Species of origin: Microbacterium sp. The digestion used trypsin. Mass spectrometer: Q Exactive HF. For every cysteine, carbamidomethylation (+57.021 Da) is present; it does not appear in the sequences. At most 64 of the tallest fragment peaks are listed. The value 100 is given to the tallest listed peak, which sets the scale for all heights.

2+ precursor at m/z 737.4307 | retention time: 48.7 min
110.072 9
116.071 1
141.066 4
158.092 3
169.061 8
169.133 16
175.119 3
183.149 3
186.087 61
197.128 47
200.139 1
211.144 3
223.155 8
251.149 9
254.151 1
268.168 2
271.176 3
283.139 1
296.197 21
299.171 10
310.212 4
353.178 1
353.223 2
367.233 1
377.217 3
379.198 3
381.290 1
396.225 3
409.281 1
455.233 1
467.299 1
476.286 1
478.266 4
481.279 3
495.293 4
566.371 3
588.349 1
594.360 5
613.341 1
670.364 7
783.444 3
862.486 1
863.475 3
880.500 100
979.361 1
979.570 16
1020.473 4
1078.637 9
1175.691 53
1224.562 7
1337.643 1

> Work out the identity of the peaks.
m/z 175.12: y1 +R
m/z 377.22: y3 +TT
m/z 476.29: y4 +V
m/z 613.34: y5 +H
m/z 670.36: y6 +G
m/z 783.44: y7 +I
m/z 880.50: y8 +P
m/z 979.57: y9 +V
m/z 1078.64: y10 +V
m/z 1175.69: y11 +P
m/z 588.35: y11++
m/z 186.09: b2 +AN
m/z 299.17: b3 +L
m/z 396.23: b4 +P
m/z 495.29: b5 +V
m/z 594.36: b6 +V
m/z 862.49: y8-H2O
m/z 863.48: y8-NH3
m/z 481.28: y9-H2O++
m/z 169.06: b2-NH3
m/z 379.20: b4-NH3
m/z 478.27: b5-NH3
m/z 158.09: a2
m/z 271.18: a3
m/z 467.30: a5
m/z 169.13: internal PV-CO
m/z 183.15: internal LP-CO
m/z 197.13: internal PV
m/z 211.14: internal LP
m/z 268.17: internal PIG
m/z 296.20: internal PVV
m/z 310.21: internal LPV
m/z 367.23: internal VPIG
m/z 409.28: internal LPVV
m/z 110.07: Imm-H

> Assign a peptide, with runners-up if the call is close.
ANLPVVPIGHVTTR
Confidence in the match: almost certain, 99%
Other possibilities: none found

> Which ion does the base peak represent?
At m/z 880.500 the ion is y8, which denotes the last 8 residues (PIGHVTTR), charge 1+.

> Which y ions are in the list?
y1, y3, y4, y5, y6, y7, y8, y9, y10 and y11.